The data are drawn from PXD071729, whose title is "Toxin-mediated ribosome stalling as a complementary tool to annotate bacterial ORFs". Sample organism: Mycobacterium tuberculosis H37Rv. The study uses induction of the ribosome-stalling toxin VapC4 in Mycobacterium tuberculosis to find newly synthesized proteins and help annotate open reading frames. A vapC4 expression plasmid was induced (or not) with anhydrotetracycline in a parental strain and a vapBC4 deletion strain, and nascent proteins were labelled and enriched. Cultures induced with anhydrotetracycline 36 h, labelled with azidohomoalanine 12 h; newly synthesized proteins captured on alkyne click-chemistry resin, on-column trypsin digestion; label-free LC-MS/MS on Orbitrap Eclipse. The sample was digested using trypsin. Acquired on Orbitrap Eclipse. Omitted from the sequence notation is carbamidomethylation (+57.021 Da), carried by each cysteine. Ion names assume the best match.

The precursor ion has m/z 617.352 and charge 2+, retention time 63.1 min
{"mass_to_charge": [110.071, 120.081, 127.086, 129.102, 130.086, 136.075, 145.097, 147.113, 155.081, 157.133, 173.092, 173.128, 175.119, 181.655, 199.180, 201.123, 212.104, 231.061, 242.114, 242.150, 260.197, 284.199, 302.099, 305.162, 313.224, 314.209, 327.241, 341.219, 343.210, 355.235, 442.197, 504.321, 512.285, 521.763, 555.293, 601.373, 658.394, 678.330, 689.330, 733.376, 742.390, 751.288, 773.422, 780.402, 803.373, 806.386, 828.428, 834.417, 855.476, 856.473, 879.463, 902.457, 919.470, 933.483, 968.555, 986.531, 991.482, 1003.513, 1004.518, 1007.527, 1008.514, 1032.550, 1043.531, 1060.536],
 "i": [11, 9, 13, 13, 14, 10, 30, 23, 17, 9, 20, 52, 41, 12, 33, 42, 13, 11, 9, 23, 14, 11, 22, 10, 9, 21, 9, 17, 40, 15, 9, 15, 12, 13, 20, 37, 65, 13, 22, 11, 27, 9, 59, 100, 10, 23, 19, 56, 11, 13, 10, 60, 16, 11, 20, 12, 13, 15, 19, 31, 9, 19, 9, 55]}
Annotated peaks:
ion	m/z
y1	175.119
y3	343.210
y5	555.293
y7	780.402
y8	879.463
y10	1007.527
b3	284.199
b4	355.235
y9-NH3	933.483
a2	199.180
a4	327.241
LGA internal	242.150
LGAV internal	341.219
Sequences that fit: {"LLGAVPQPDPAR": "firm"}
PTMs: none; Monoisotopic mass: 1232.6877 Da; Explained intensity: 25%; Protein's organism: Mycobacterium tuberculosis; Measured neutral mass: 1232.689 Da
Probable second peptide in the scan: ATGTEDGPPFIK/2 at m/z 616.81, with y1 147.113, b2 173.092, y2 260.197, y4 504.321, y5 601.373, y6 658.394, y7 773.422, y9 1003.513, y10 1060.536